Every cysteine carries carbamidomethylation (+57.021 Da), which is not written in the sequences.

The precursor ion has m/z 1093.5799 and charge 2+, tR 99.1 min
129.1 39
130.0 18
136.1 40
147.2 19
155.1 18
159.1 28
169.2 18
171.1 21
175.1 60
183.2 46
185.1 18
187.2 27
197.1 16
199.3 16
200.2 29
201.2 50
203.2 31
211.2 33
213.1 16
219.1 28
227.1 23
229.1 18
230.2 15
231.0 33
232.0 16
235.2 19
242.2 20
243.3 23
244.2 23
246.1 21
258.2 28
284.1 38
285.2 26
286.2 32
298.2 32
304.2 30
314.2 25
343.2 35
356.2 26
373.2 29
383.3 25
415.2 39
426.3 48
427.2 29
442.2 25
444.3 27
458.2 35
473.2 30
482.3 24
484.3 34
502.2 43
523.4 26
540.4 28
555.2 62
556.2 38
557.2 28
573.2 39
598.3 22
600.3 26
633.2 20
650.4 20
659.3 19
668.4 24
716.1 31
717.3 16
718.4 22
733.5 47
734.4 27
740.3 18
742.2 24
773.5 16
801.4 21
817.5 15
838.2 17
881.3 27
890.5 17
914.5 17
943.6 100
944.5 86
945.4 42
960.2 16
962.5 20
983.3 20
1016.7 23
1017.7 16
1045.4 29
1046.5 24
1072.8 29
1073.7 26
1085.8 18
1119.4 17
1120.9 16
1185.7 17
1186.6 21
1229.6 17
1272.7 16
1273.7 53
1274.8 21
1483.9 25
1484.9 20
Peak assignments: 943.6 y8; 175.1 y1 or a2; 733.5 y6; 136.1 immonium Y; 415.2 b4-H2O; 286.2 b3-H2O; 203.2 b2; 304.2 b3; 473.2 y4; 1072.8 y9; 734.4 y6 isotope; 742.2 y13++; 801.4 b8; 246.1 y2; 633.2 b6; 185.1 b2-H2O; 229.1 y2-NH3; 914.5 b9; 1185.7 y10; 773.5 a8; 1272.7 y11
Candidate sequences:
1. MATELSAPISLEPLPYQVAR (confidence 99%)
PTMs: none
Error: -0.0 ppm
Species: Mycolicibacterium smegmatis
Precursor neutral mass: 2185.145 Da

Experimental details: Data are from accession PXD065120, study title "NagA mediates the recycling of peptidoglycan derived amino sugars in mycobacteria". This sample is of Mycolicibacterium smegmatis origin. The sample: material: whole cells; medium: Middlebrook 7H9; time: mid-exponential phase (OD600 0.8); genotype: wild type. Peptides were generated by digestion with trypsin. Acquired on Orbitrap Fusion. Fragments were measured at unit resolution, so match them within 0.5 m/z.